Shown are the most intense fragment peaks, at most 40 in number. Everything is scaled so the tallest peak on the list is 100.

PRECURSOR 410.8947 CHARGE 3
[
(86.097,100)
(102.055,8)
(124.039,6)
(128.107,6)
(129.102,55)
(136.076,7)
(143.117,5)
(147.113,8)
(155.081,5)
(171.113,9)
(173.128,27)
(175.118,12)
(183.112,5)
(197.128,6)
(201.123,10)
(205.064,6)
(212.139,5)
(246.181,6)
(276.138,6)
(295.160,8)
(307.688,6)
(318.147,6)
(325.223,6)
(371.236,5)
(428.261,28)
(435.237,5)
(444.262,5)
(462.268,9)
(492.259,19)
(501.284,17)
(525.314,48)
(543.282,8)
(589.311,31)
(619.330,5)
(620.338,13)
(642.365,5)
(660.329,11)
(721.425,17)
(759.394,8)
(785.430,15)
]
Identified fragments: immonium L/I 86.10 | a2 143.12 | b2 171.11 | y1 175.12 | y5 2+ 295.16 | b3 318.15 | int KPV 325.22 | y3-CH4SO 371.24 | y4-CH4SO 428.26 | y3 435.24 | y4 492.26 | y5-CH4SO 525.31 | y5 589.31 | b6 642.37 | y7 785.43
Matches:
  LGM(ox)KPVPGIM(ox)R 99%
PTMs: oxidation on M3 and oxidation on M10 | Chemical formula: C53H95N15O14S2 | Theoretical neutral mass: 1229.6624 Da | Precursor error: -0.1 ppm | Cleavages seen: 7 of 10 | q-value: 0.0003 | Neutral mass: 1229.662 Da | Residues the ladder does not order: L1-G2, P5-V6, I9-M10

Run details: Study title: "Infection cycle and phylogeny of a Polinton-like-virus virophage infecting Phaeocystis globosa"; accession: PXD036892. Conditions of this sample: method: Q Exactive HF. Peptides were generated by digestion with trypsin. Fragment ions were generated by HCD.